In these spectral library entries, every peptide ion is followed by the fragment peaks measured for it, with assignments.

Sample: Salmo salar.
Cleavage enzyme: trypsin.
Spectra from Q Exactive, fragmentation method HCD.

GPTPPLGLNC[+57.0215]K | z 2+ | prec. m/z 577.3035
104.053, 70
120.081, 269
127.087, 455 a2
129.103, 198 y1-H2O
130.086, 110 y1-NH3
132.077, 202
136.075, 188
147.113, 215 y1
153.102, 135
155.081, 574 b2
159.092, 69
171.113, 76 LG internal
173.128, 272
175.119, 114
181.096, 115
183.149, 130
187.071, 63
210.124, 141
211.108, 135
226.081, 69
228.134, 88 a3
238.118, 70 b3-H2O
256.129, 210 b3
278.149, 74
303.214, 158
307.143, 129 y2
389.702, 155
401.217, 225 y7^2
421.188, 92 y3
448.219, 209
449.223, 218
449.744, 999 y8^2
491.266, 119 y9-H2O^2
591.292, 209 y5
704.377, 165 y6
770.390, 98
778.392, 128
801.427, 493 y7
851.352, 112
898.481, 549 y8
Assignment confidence: confident

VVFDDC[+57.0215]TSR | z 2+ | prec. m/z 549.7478
100.034, 21
100.041, 28
110.072, 14
112.087, 16 R-NH3 immonium
120.081, 397 F immonium
129.102, 80
130.086, 32
136.076, 26
147.113, 42
158.092, 16 y1-NH3
171.149, 999 a2
173.129, 18
175.119, 79 y1
197.165, 15
199.144, 303 b2
217.097, 27
219.149, 60
235.107, 46 FD-CO internal
262.151, 35 y2
263.102, 35 FD internal
363.199, 41 y3
391.089, 14 DDC[+57.0215] internal
412.269, 26
420.779, 52
427.707, 37
432.222, 16
450.678, 37 y7^2
470.334, 25
506.201, 18 y4-NH3
523.229, 200 y4
621.233, 14 y5-NH3
638.257, 304 y5
736.256, 15 y6-NH3
753.283, 247 y6
757.351, 15
882.340, 26 y7-H2O
883.327, 32 y7-NH3
900.084, 15
900.351, 690 y7
999.417, 48 y8
Assignment confidence: confident